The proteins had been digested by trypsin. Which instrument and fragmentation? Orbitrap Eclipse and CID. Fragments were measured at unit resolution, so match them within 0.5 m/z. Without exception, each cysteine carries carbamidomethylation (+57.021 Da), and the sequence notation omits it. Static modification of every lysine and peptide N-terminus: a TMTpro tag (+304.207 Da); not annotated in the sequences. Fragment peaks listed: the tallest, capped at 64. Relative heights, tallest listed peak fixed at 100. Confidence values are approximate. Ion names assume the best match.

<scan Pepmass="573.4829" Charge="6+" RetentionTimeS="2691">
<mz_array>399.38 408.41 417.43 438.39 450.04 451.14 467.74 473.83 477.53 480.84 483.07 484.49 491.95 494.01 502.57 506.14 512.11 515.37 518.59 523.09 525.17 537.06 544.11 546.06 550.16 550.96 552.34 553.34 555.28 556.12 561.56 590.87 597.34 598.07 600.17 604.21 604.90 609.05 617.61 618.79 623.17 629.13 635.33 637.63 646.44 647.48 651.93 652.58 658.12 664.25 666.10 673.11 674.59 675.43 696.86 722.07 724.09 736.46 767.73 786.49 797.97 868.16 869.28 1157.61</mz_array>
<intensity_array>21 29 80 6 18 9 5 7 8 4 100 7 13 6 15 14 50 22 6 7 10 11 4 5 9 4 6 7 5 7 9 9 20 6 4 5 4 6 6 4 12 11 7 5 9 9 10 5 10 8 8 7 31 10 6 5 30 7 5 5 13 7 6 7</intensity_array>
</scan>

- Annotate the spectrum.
  * 552.34 = y(2)
* 736.46 = y(4)
* 417.43 = y(5)²⁺
* 502.57 = y(7)²⁺
* 491.95 = b(4)²⁺
* 597.34 = b(7)²⁺
* 674.59 = b(9)²⁺
* 724.09 = b(10)²⁺

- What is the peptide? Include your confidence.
  KTGSPGGPGVSGGSPAGGAGGGSSGLPPSTK (0.99)

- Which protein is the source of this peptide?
  Cytoplasmic dynein 1 light intermediate chain 1 (DYNC1LI1, Q9Y6G9), residues 455 to 485.

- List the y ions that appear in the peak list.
  y2, y4, y5 and y7.